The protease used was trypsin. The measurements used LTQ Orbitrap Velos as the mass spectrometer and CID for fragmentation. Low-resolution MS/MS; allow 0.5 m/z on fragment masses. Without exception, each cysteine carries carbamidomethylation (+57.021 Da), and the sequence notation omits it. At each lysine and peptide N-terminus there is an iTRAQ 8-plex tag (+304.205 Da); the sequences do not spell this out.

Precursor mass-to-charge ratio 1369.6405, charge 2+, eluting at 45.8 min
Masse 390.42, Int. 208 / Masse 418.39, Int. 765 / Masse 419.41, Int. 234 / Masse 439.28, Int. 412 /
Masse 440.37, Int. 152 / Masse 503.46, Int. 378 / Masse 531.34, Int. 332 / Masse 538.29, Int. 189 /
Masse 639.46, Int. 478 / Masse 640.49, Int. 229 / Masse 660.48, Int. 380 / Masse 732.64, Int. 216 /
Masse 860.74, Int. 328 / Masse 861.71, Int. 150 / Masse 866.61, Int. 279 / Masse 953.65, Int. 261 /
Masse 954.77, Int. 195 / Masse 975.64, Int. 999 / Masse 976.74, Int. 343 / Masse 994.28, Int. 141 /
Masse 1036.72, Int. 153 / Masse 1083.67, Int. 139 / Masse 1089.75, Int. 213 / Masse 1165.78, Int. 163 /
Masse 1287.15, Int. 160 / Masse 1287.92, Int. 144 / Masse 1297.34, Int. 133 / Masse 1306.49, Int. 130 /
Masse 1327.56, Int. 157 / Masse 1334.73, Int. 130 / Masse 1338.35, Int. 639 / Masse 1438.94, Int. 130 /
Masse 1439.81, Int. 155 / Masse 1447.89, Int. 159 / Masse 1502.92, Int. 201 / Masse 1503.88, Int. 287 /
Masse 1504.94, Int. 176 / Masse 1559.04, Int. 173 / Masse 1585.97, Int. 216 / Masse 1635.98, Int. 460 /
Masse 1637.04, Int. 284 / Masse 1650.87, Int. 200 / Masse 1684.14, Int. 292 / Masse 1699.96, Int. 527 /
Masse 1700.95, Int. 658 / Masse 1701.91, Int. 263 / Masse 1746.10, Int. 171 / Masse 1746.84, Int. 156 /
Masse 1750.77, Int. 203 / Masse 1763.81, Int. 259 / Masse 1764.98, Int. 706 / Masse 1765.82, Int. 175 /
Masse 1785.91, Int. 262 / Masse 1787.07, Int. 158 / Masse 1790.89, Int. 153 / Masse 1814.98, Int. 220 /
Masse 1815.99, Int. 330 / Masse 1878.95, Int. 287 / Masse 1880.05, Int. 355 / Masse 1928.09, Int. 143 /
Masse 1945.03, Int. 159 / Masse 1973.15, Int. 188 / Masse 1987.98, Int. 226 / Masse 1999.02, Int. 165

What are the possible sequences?
LIEAEDNM[+15.9949]NCQM[+15.9949]SNITVTYR - 0.99

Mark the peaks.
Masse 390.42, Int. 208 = a1+ / Masse 418.39, Int. 765 = b1+ / Masse 419.41, Int. 234 = b1+ isotope / Masse 439.28, Int. 412 = y3+ /
Masse 440.37, Int. 152 = y3+ isotope / Masse 503.46, Int. 378 = a2+ / Masse 531.34, Int. 332 = b2+ / Masse 538.29, Int. 189 = y4+ /
Masse 639.46, Int. 478 = y5+ / Masse 640.49, Int. 229 = y5+ isotope / Masse 660.48, Int. 380 = b3+ / Masse 732.64, Int. 216 = ? /
Masse 860.74, Int. 328 = b5+ / Masse 861.71, Int. 150 = b5+ isotope / Masse 866.61, Int. 279 = y7+ / Masse 953.65, Int. 261 = y8+ /
Masse 954.77, Int. 195 = y8+ isotope / Masse 975.64, Int. 999 = b6+ / Masse 976.74, Int. 343 = b6+ isotope / Masse 994.28, Int. 141 = ? /
Masse 1036.72, Int. 153 = ? / Masse 1083.67, Int. 139 = y9-NH3+ / Masse 1089.75, Int. 213 = b7+ / Masse 1165.78, Int. 163 = ? /
Masse 1287.15, Int. 160 = ? / Masse 1287.92, Int. 144 = ? / Masse 1297.34, Int. 133 = ? / Masse 1306.49, Int. 130 = ? /
Masse 1327.56, Int. 157 = ? / Masse 1334.73, Int. 130 = ? / Masse 1338.35, Int. 639 = ? / Masse 1438.94, Int. 130 = ? /
Masse 1439.81, Int. 155 = ? / Masse 1447.89, Int. 159 = ? / Masse 1502.92, Int. 201 = y12+ / Masse 1503.88, Int. 287 = ? /
Masse 1504.94, Int. 176 = ? / Masse 1559.04, Int. 173 = ? / Masse 1585.97, Int. 216 = ? / Masse 1635.98, Int. 460 = ? /
Masse 1637.04, Int. 284 = ? / Masse 1650.87, Int. 200 = ? / Masse 1684.14, Int. 292 = ? / Masse 1699.96, Int. 527 = ? /
Masse 1700.95, Int. 658 = ? / Masse 1701.91, Int. 263 = ? / Masse 1746.10, Int. 171 = ? / Masse 1746.84, Int. 156 = y14-NH3+ /
Masse 1750.77, Int. 203 = ? / Masse 1763.81, Int. 259 = y14+ / Masse 1764.98, Int. 706 = ? / Masse 1765.82, Int. 175 = ? /
Masse 1785.91, Int. 262 = b12+ / Masse 1787.07, Int. 158 = b12+ isotope / Masse 1790.89, Int. 153 = ? / Masse 1814.98, Int. 220 = ? /
Masse 1815.99, Int. 330 = ? / Masse 1878.95, Int. 287 = y15+ / Masse 1880.05, Int. 355 = y15+ isotope / Masse 1928.09, Int. 143 = ? /
Masse 1945.03, Int. 159 = ? / Masse 1973.15, Int. 188 = ? / Masse 1987.98, Int. 226 = ? / Masse 1999.02, Int. 165 = ?

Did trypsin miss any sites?
No missed cleavages.

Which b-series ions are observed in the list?
b1, b2, b3, b5, b6, b7 and b12.

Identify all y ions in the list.
y3, y4, y5, y7, y8, y12, y14 and y15.